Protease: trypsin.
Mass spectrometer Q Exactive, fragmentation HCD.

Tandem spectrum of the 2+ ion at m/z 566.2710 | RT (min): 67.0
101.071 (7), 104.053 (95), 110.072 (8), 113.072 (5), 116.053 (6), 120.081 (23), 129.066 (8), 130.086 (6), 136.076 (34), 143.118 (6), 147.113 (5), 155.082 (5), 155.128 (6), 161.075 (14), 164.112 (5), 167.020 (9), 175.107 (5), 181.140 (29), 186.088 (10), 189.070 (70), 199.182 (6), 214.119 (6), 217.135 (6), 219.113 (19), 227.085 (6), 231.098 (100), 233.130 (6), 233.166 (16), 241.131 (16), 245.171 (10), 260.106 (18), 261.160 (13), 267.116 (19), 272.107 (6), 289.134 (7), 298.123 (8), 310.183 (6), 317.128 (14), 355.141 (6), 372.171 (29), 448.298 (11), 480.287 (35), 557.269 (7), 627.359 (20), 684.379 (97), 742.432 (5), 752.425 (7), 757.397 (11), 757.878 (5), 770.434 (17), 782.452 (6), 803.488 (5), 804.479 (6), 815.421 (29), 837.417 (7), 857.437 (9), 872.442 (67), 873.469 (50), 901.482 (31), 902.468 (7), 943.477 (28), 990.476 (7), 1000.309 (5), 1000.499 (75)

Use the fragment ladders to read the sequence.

For the precursor at m/z 566.2710 in charge state 2+, the neutral mass is 1130.527 Da.

The y series goes from the C-terminus, and its starting value is water plus a proton (19.018):
y1 181.140: +162.122 = R(+6.02)
y2 310.183: +129.043 = E
y4 480.287: +170.104 = a gap, perhaps A + V, or G + L/I
y5 627.359: +147.072 = F
y6 684.379: +57.020 = G
y7 815.421: +131.042 = M
y8 872.442: +57.021 = G
y9 943.477: +71.035 = A
y10 1000.499: +57.022 = G
Delta mass, final y ion to intact peptide (MH+): 131.04 = M

With a proton (1.007) as the starting point, the b ladder from the N-terminus reads:
b2 189.070: +188.063 = a gap, perhaps G + M, or S + T
b3 260.106: +71.036 = A
b4 317.128: +57.022 = G

These singly charged ions give only part of the sequence: MGAGMGF(170.104 Da)ER[+6.0201].

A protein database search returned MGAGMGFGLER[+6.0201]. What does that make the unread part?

170.104: GL, 170.106 by calculation
Its calculated mass is 1130.531 Da, and the precursor gives 1130.527.

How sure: secure
Peaks accounted for:
* 684.379 = y6
* 104.053 = Imm-M
* 1000.499 = y10
* 189.070 = b2
* 872.442 = y8
* 480.287 = y4
* 181.140 = y1
* 815.421 = y7
* 943.477 = y9
* 120.081 = Imm-F
* 627.359 = y5
* 260.106 = b3
* 317.128 = b4
* 161.075 = a2
* 186.088 = internal GAG
* 129.066 = internal GA
* 557.269 = prec-H2O^2
* 289.134 = a4
* 101.071 = internal GA-CO
* 310.183 = y2
* 164.112 = y1-NH3